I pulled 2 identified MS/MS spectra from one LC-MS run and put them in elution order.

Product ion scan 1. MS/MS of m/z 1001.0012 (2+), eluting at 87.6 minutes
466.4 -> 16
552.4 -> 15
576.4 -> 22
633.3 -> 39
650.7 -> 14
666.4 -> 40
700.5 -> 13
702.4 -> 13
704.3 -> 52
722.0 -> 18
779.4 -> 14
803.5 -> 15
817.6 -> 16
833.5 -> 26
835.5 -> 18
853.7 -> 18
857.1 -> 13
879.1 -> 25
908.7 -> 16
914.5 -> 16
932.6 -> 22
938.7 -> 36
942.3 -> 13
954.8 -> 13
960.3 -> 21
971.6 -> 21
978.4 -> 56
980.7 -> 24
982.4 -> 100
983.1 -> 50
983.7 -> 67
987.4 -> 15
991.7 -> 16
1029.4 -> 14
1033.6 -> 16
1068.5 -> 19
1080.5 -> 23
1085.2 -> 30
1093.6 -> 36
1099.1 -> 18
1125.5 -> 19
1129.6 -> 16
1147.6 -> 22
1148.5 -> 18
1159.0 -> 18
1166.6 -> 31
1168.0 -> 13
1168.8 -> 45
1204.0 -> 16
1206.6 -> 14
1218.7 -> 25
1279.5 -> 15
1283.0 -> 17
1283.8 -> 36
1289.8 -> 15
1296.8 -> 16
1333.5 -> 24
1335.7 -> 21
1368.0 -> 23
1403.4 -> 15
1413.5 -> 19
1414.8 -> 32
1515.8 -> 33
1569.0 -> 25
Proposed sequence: IITSATMDYPEINLEER(+6.02)
Chance of being right: 0.99
Not ruled out: n/a
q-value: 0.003
Peak identities:
m/z 552.4: y4
m/z 666.4: y5
m/z 908.7: y7
m/z 1168.8: y9
m/z 1283.8: y10
m/z 1414.8: y11
m/z 1515.8: y12
m/z 833.5: b8
m/z 1093.6: b10
m/z 1335.7: b12
m/z 700.5: b7-H2O

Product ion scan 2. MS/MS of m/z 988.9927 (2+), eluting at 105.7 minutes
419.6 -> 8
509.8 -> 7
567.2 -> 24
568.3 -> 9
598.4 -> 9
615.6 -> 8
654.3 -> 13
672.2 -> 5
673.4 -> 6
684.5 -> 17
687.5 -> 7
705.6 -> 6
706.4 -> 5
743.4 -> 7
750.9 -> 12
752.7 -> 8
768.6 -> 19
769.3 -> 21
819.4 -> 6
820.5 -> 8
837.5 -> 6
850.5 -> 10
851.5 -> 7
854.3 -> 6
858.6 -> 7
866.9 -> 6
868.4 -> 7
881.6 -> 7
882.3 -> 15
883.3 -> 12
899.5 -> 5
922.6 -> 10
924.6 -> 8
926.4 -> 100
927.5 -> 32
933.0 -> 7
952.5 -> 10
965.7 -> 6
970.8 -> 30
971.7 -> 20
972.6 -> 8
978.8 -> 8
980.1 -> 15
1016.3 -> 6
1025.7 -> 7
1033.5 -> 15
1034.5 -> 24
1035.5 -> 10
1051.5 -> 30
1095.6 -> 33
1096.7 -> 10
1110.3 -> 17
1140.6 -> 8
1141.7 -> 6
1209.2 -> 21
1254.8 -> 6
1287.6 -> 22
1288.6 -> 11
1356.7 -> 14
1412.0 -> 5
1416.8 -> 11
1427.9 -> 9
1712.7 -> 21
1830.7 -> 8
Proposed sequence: MITNTEFDVPVDWLYK(+6.02)
Chance of being right: 0.90
Not ruled out: n/a
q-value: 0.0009
Peak identities:
m/z 615.6: y4
m/z 926.4: y7
m/z 1025.7: y8
m/z 1140.6: y9
m/z 1287.6: y10
m/z 1416.8: y11
m/z 866.9: y14 2+
m/z 837.5: b7
m/z 952.5: b8
m/z 1051.5: b9
m/z 598.4: y4-NH3
m/z 672.2: b6-H2O
m/z 673.4: b6-NH3
m/z 819.4: b7-H2O
m/z 820.5: b7-NH3
m/z 1033.5: b9-H2O
m/z 1034.5: b9-NH3
m/z 980.1: parent-H2O 2+
m/z 927.5: y7 M+1
m/z 1035.5: b9-NH3 M+1
m/z 1141.7: y9 M+1
m/z 1288.6: y10 M+1

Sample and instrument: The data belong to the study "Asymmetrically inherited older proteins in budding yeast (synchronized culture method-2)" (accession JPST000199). Organism(s): Saccharomyces cerevisiae. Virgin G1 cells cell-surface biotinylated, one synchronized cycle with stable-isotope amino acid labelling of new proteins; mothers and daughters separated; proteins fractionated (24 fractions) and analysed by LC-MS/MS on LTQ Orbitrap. The peptides come from proteins digested with trypsin. The mass spectrometer was LTQ Orbitrap. Fragments were measured at unit resolution, so match them within 0.5 m/z.